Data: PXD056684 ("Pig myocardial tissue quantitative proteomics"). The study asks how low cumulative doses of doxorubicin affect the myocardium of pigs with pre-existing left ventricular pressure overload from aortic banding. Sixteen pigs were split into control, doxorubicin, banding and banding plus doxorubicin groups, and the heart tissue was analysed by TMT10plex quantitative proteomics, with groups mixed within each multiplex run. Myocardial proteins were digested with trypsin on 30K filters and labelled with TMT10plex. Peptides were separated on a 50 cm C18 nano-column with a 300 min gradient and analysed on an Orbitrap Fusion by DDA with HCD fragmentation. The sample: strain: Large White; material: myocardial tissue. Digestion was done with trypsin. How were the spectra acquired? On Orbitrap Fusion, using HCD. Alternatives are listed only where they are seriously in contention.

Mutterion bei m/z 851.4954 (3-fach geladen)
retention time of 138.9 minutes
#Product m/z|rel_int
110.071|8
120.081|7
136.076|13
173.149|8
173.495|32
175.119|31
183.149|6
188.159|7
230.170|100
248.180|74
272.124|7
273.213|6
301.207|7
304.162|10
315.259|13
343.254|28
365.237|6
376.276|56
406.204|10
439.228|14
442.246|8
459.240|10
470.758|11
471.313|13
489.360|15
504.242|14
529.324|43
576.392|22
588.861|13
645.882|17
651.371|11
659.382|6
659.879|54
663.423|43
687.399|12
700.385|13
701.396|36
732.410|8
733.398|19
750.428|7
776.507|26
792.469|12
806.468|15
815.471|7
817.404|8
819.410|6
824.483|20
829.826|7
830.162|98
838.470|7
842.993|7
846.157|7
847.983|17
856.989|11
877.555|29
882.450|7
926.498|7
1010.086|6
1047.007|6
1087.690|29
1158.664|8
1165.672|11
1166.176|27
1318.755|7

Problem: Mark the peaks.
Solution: 376.276 -> y1 +K[+229.1629]; 489.360 -> y2 +L; 576.392 -> y3 +S; 663.423 -> y4 +S; 776.507 -> y5 +I; 877.555 -> y6 +T; 1087.690 -> y8 +PL; 343.254 -> b1 +[+229.1629]-L; 471.313 -> b2 +Q; 529.324 -> b6(2+); 1318.755 -> b8 +FN; 659.879 -> b8(2+); 733.398 -> b9(2+) +M[+15.9949]; 838.470 -> b11(2+) +PL; 651.371 -> b8-NH3(2+); 315.259 -> a1; 830.162 -> p-CH4SO(3+); 120.081 -> immonium F; 230.170 -> tag ion

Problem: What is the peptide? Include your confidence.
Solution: [+229.1629]-LQGGK[+229.1629]DFNM[+15.9949]PLTISSLK[+229.1629], probability 99%

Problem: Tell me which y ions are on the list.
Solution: y1, y2, y3, y4, y5, y6 and y8.

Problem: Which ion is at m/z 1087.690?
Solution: That's y8 at m/z 1087.690, in other words the last 8 residues (PLTISSLK), charge 1+.

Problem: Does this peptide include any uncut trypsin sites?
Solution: 1, after K5.

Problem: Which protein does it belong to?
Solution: PDZ and LIM domain 5 (PDLIM5, A0A8D1KNL1), residues 18 to 34.